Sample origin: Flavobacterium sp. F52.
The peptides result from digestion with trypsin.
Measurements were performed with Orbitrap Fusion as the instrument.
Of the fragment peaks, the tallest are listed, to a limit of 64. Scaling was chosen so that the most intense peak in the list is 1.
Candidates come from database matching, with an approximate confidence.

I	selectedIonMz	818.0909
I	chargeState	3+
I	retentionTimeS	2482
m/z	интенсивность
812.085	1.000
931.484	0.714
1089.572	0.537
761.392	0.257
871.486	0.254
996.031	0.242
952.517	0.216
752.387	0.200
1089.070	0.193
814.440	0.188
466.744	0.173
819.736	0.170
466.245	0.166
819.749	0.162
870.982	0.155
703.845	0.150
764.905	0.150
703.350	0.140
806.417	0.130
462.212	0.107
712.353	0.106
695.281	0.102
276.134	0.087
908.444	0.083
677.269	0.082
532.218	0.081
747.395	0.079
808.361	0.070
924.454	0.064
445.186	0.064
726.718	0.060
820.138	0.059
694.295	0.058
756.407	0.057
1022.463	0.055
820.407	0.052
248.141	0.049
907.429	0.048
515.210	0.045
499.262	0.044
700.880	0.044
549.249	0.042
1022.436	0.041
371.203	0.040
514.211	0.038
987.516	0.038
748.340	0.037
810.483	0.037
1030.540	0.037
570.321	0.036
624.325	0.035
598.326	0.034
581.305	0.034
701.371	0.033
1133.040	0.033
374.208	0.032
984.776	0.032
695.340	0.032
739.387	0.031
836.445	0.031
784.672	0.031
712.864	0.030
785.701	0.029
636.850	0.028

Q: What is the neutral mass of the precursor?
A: Multiplying (m/z − 1.00728) by 3 gives a neutral mass of 2451.251 Da.

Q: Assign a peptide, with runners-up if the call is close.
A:
1) QFWSYLVQQNKVPSPENFIK (prob. 99%)

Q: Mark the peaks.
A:
| m/z | ion |
|---|---|
| 248.141 | a2 |
| 276.134 | b2 |
| 371.203 | int(QNK) |
| 374.208 | y6(2+) |
| 445.186 | b3-NH3 |
| 462.212 | b3 |
| 466.245 | y8(2+) |
| 466.744 | y8(2+) iso1 |
| 499.262 | int(QQNK) |
| 532.218 | b4-NH3 |
| 549.249 | b4 |
| 636.850 | y11(2+) |
| 694.295 | b5-H2O |
| 695.281 | b5-NH3 |
| 700.880 | y12(2+) |
| 703.350 | b11-NH3(2+) |
| 747.395 | y6 |
| 752.387 | b12-H2O(2+) |
| 761.392 | b12(2+) |
| 764.905 | y13(2+) |
| 808.361 | b6-NH3 |
| 812.085 | precursor-H2O(3+) |
| 814.440 | y14(2+) |
| 870.982 | y15(2+) |
| 871.486 | y15(2+) iso1 |
| 907.429 | b7-NH3 |
| 924.454 | b7 |
| 931.484 | y8 |
| 952.517 | y16(2+) |
| 987.516 | y17-NH3(2+) |
| 996.031 | y17(2+) |
| 1030.540 | y9 |
| 1089.070 | y18(2+) |

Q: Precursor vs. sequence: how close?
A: The computed m/z is 818.0935; the error is therefore -3.2 ppm.